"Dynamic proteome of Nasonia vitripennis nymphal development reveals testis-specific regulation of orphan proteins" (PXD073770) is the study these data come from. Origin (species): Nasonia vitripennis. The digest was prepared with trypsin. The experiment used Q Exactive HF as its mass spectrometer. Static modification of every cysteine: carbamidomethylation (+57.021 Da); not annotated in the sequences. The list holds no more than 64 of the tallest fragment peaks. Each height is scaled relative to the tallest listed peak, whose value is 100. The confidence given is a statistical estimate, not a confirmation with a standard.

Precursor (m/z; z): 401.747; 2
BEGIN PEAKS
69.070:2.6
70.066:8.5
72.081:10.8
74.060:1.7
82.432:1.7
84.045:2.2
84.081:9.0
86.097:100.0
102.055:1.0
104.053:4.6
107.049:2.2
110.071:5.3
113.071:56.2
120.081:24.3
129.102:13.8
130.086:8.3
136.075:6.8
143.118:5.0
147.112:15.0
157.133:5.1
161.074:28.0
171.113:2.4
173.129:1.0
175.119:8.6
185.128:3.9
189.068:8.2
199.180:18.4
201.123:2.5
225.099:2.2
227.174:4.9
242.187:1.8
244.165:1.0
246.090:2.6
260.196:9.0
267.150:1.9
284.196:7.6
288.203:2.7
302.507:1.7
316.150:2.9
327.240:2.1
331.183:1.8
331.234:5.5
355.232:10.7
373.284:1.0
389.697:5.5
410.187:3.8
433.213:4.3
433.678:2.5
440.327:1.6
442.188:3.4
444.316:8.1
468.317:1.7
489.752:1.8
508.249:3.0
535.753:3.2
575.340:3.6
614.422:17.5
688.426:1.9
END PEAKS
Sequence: GMGILALK
P(correct): 99%
Lower-ranked matches: none close
Modifications: none
Intensity explained: 60%
Backbone bonds with an ion: 6 of 7
Source protein: DAD domain-containing protein (A0A7M7M662)
Protein positions: 1388-1395
Protein's organism: Nasonia vitripennis
Observed mass: 801.479 Da
Residues the ladder does not order: G1-M2
Fragment matches:
86.097,L/I immonium
161.074,a2
199.180,IL-CO internal
614.422,y6
147.112,y1
129.102,y1-H2O
355.232,GILA internal
260.196,y2
84.081,K-NH3 immonium
130.086,y1-NH3
189.068,b2
444.316,y4
284.196,GIL internal
331.234,y3
157.133,LA-CO internal
143.118,GI-CO internal
227.174,IL internal
104.053,M immonium
185.128,LA internal
246.090,b3
171.113,GI internal
242.187,y2-H2O